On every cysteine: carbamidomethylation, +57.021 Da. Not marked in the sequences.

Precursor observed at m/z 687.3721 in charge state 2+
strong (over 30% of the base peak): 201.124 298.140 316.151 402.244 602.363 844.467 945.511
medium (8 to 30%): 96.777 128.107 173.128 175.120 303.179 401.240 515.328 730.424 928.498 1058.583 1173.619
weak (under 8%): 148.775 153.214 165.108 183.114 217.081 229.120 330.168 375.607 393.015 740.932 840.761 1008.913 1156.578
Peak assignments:
y1 +R 175.120
y2 +Q 303.179
y3 +V 402.244
y4 +I 515.328
y5 +S 602.363
y6 +Q 730.424
y7 +N 844.467
y8 +T 945.511
y9 +I 1058.583
y10 +D 1173.619
b2 +VT 201.124
b3 +D 316.151
y8-NH3 928.498
y10-NH3 1156.578
b2-H2O 183.114
b3-H2O 298.140
a2 173.128
internal-TD 217.081
internal-DI 229.120
internal-TDI 330.168
Match: VTDITNQSIVQR
Conf.: 0.99
Mods: none
Monoisotopic mass: 1372.7310 Da
Bond coverage: 10 of 11
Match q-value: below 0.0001
From protein: Acetolactate synthase small subunit (ilvH, P37252)
Precursor neutral mass: 1372.730 Da
Order not shown by the fragments: V1-T2

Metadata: Species in the dataset: Escherichia coli and Bacillus subtilis subsp. subtilis 6051-HGW. Sample details: strain: ATCC 6051; material: cells; medium: Bacillus minimal medium with glucose; treatment: glucose-2-13C labeling; dose: 0% 13C2 glucose (natural abundance). Protease used: trypsin. Mass spectrometer: Q Exactive Plus. Fragmentation method: HCD.